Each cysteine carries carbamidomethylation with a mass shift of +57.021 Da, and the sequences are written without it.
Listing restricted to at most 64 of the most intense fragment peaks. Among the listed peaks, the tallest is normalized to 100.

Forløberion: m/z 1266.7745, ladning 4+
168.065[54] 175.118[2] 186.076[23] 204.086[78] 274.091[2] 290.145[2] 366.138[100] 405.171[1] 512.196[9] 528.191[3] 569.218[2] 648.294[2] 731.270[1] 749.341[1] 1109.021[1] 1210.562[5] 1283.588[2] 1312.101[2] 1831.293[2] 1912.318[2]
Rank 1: SLGSGGSVSQLFSNFTGSVDDR plus an N-glycan near 2847 Da; its composition is open - 90%
Peaks accounted for:
| m/z | ion |
|---|---|
| 168.065 | HexNAc-2H2O |
| 175.118 | y1 |
| 186.076 | HexNAc-H2O |
| 204.086 | HexNAc |
| 274.091 | NeuAc-H2O |
| 290.145 | y2 |
| 366.138 | HexHexNAc |
| 405.171 | y3 |
| 528.191 | Hex2HexNAc |
| 648.294 | y6 |
| 749.341 | y7 |
| 1109.021 | Y0++ |
| 1210.562 | Y1++ |
| 1312.101 | Y2++ |

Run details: Proteolysis was carried out with trypsin. The experiment used HCD for fragmentation.